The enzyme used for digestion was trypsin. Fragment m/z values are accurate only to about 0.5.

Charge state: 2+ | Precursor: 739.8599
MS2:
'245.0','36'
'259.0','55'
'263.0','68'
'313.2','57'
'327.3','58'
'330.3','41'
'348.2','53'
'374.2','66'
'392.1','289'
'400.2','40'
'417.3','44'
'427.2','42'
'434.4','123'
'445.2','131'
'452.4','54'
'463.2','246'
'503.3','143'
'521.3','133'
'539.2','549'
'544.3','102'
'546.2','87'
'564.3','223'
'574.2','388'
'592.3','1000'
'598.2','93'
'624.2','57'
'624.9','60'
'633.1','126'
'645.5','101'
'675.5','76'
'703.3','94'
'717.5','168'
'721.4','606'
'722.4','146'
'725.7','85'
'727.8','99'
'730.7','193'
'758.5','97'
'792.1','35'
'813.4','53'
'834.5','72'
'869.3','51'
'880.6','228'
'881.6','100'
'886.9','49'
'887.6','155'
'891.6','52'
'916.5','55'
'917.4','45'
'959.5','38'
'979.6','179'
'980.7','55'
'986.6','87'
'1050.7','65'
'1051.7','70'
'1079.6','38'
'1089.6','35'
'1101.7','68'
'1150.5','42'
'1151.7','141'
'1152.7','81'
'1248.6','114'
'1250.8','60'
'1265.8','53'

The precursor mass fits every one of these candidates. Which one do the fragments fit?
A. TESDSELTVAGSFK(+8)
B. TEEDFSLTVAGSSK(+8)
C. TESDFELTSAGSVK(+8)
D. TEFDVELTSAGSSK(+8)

D, TEFDVELTSAGSSK(+8). The number of matched b and y ions is 4 for A, 3 for B, 2 for C and 12 for D.

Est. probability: 99%
Interpreted peaks:
b5: 592.3
b6: 721.4
b5-H2O: 574.2
a5: 564.3
y9: 887.6
b6 M+1: 722.4
y12: 1248.6
y6: 544.3
y7: 645.5
y8: 758.5
b6-H2O: 703.3
y10: 986.6
b7: 834.5
y11: 1101.7
y12++: 624.9
b11: 1150.5